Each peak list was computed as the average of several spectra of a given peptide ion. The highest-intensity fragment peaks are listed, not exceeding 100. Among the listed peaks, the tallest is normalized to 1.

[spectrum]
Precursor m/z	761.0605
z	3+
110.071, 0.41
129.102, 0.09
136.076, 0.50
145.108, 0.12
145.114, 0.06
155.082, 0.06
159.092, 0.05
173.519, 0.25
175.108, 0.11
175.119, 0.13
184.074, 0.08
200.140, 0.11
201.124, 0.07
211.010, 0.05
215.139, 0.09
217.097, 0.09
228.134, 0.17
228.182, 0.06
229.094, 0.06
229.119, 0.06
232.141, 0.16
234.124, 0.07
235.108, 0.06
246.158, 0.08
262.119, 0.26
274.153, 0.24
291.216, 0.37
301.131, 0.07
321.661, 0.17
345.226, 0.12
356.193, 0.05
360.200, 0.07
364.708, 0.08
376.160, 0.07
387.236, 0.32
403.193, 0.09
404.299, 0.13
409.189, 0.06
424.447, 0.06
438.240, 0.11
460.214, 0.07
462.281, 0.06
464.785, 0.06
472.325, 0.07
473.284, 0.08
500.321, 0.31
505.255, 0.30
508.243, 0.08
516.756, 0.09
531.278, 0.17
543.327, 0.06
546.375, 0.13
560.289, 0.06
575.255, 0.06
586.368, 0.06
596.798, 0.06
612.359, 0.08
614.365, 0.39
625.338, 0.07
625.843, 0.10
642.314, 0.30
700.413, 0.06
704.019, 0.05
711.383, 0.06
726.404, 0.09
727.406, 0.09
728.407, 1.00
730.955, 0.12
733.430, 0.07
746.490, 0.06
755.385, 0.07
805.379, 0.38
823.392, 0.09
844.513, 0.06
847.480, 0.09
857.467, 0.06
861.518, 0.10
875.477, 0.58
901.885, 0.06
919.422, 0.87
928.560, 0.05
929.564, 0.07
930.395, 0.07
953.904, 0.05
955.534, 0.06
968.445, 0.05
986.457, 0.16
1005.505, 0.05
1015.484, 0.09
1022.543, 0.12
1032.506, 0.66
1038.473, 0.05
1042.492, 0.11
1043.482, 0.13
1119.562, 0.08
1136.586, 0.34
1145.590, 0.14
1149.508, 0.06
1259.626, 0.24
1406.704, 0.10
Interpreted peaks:
ion	m/z
imm H	110.071
imm Y	136.076
cleaved tag	145.108
y1	175.119
LN-CO internal	200.140
LN internal	228.134
NN internal	229.094
y2	232.141
NF-CO internal	234.124
a1	246.158
NF internal	262.119
b1	274.153
YH internal	301.131
y5^2	321.661
y3	345.226
NNF internal	376.160
b2	387.236
y6^2	403.193
NFF internal	409.189
y7^2	460.214
a3	472.325
b3	500.321
y4	505.255
y8-NH3^2	508.243
y8^2	516.756
a4	586.368
b4	614.365
y5	642.314
a5	700.413
b5-NH3	711.383
b5	728.407
p-NH3^3	755.385
y6	805.379
a6	847.480
b6-H2O	857.467
b6	875.477
y7	919.422
y8-NH3	1015.484
b7	1022.543
y8	1032.506
b8-NH3	1119.562
b8	1136.586
y9	1145.590
y10	1259.626
y11	1406.704
Proposed peptides:
- (+144.10)-EILNNFFNIINYHC(+57.02)IGR	confident
Calculated mass: 2280.1595 Da
Backbone bonds with an ion: 16 of 16

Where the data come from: Material from Plasmodium falciparum was analysed. The spectra were recorded with HCD fragmentation.